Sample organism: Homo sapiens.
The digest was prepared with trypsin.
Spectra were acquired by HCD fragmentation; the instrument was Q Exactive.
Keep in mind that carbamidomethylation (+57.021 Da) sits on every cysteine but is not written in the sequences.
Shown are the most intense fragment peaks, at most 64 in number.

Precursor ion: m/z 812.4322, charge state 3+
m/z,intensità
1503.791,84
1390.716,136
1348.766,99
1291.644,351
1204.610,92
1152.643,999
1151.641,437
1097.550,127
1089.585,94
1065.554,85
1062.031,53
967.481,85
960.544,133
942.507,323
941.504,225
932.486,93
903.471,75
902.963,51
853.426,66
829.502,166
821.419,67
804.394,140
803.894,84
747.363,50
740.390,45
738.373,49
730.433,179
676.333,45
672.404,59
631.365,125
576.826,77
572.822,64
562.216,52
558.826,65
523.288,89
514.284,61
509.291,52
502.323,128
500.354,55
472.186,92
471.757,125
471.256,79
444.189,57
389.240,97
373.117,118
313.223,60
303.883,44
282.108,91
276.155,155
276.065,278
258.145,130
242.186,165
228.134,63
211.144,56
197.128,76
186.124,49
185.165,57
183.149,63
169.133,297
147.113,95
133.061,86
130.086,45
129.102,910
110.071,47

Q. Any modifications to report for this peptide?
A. Yes, the peptide bears oxidation on M5.

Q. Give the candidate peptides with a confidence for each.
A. LKATM[Oxidation]DAGKLVSDEMVVELIEK
Assignment confidence: 99%
Other possibilities: none

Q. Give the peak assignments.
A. 129.102 (y1-H2O), 130.086 (y1-NH3), 147.113 (y1), 242.186 (b2), 258.145 (y2-H2O), 276.155 (y2), 313.223 (b3), 389.240 (y3), 502.323 (y4), 514.284 (b10-H2O(2+)), 523.288 (b10(2+)), 572.822 (b11(2+)), 631.365 (y5), 676.333 (b6), 730.433 (y6), 738.373 (b14(2+)), 740.390 (b8-CH4SO), 747.363 (b7), 803.894 (b15(2+)), 804.394 (b8), 829.502 (y7), 853.426 (b16(2+)), 902.963 (b17(2+)), 903.471 (b17(2+) isotope), 932.486 (b9), 960.544 (y8), 967.481 (b18(2+)), 1062.031 (y19(2+)), 1065.554 (y20-CH4SO(2+)), 1089.585 (y9), 1097.550 (y20(2+)), 1204.610 (y10), 1291.644 (y11), 1390.716 (y12), 1503.791 (y13)
Probable second peptide in the scan: DCPVPLPGDGDLLVR (2+), giving 276.065 (b2), 373.117 (b3), 472.186 (b4), 500.354 (y4), 672.404 (y6), 941.504 (y9), 1151.641 (y11)